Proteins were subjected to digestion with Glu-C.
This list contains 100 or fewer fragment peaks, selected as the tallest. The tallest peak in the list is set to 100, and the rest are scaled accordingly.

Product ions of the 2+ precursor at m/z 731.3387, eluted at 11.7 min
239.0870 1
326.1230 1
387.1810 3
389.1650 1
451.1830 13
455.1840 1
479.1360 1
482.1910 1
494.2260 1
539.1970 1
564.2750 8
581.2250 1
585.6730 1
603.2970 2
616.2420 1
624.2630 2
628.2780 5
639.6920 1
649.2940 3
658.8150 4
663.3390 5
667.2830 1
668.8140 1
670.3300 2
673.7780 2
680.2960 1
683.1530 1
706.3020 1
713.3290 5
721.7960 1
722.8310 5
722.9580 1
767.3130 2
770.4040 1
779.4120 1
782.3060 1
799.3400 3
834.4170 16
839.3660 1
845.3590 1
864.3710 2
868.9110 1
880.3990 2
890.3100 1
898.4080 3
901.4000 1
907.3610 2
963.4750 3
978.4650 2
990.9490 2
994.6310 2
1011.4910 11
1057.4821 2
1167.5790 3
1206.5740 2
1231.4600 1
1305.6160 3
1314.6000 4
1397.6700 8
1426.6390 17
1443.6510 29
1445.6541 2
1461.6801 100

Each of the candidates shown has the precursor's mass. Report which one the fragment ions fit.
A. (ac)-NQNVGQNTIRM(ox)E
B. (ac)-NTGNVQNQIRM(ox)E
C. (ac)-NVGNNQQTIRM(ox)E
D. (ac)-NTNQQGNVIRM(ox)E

Final answer: D, (ac)-NTNQQGNVIRM(ox)E.

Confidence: 85%
Assignments: 1461.6801 -> precursor, 834.4170 -> y7, 1011.4910 -> b9, 564.2750 -> y4, 628.2780 -> b5, 722.8310 -> precursor-NH3(2+), 663.3390 -> y5, 1314.6000 -> b11, 898.4080 -> b8, 799.3400 -> b7, 1305.6160 -> y11, 1167.5790 -> b10, 649.2940 -> b11-NH3(2+), 880.3990 -> b8-H2O, 782.3060 -> b7-NH3, 667.2830 -> b6-H2O, 482.1910 -> b4-H2O